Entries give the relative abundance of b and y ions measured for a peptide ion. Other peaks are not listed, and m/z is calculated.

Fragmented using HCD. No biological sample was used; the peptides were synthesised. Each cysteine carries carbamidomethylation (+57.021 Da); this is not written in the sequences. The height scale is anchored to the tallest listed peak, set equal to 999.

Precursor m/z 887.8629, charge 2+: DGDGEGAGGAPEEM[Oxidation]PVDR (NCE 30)
173.056|74 "b2"
175.119|161 "y1"
288.083|75 "b3"
290.146|84 "y2"
345.104|84 "b4"
474.147|77 "b5"
486.267|340 "y4"
531.168|37 "b6"
602.205|95 "b7"
633.302|95 "y5"
716.248|93 "b9"
762.345|74 "y6"
787.285|184 "b10"
988.440|999 "y8"
1059.478|159 "y9"
1116.499|116 "y10"
1173.521|503 "y11"
1244.558|134 "y12"
1301.579|219 "y13"

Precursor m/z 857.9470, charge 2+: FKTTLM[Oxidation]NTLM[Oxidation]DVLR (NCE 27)
175.119|416 "y1"
276.171|999 "b2"
288.203|134 "y2"
377.218|475 "b3"
387.271|447 "y3"
478.266|217 "b4"
502.298|139 "y4"
591.350|449 "b5"
649.334|232 "y5"
720.365|233 "y12(2+)"
784.413|469 "y13(2+)"
863.466|324 "y7"
977.508|733 "y8"
1066.560|154 "b9"
1124.544|652 "y9"
1237.628|402 "y10"
1338.676|376 "y11"
1439.723|856 "y12"
1540.775|159 "b13"

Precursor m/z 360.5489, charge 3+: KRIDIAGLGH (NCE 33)
156.077|999 "y1"
213.098|737 "y2"
227.624|9 "y5(2+)"
257.161|139 "b4(2+)"
285.203|44 "b2"
326.182|89 "y3"
383.204|344 "y4"
398.287|30 "b3"
454.241|202 "y5"
513.314|536 "b4"
567.325|19 "y6"
626.398|56 "b5"
754.457|52 "b7"

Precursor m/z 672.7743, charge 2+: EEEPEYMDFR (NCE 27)
175.119|49 "y1"
259.092|205 "b2"
322.187|404 "y2"
388.135|72 "b3"
437.214|176 "y3"
479.210|746 "y7(2+)"
568.255|255 "y4"
731.318|383 "y5"
860.361|159 "y6"
957.413|999 "y7"
1086.456|153 "y8"

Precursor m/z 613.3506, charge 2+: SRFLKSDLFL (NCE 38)
132.102|95 "y1"
244.140|130 "b2"
279.170|305 "y2"
316.698|15 "b5(2+)"
360.214|82 "b6(2+)"
391.209|119 "b3"
417.727|487 "b7(2+)"
474.269|113 "b8(2+)"
504.293|465 "b4"
547.803|31 "b9(2+)"
632.388|322 "b5"
719.420|83 "b6"
722.408|7 "y6"
834.447|999 "b7"
947.531|138 "b8"
1094.599|24 "b9"

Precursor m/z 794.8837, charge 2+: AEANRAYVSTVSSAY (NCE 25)
182.081|369 "y1"
201.087|74 "b2"
253.118|566 "y2"
272.124|21 "b3"
340.150|223 "y3"
427.182|472 "y4"
438.222|227 "b8(2+)"
481.738|68 "b9(2+)"
526.251|105 "y5"
532.262|326 "b10(2+)"
542.268|89 "b5"
581.796|445 "b11(2+)"
602.304|32 "y11(2+)"
625.312|296 "b12(2+)"
627.298|75 "y6"
668.828|70 "b13(2+)"
704.347|192 "b14(2+)"
714.330|134 "y7"
759.365|51 "y14(2+)"
776.369|690 "b7"
813.399|72 "y8"
875.437|999 "b8"
962.469|276 "b9"
976.462|46 "y9"
1063.517|435 "b10"
1162.585|900 "b11"
1203.600|29 "y11"
1249.617|322 "b12"
1336.649|180 "b13"
1407.686|60 "b14"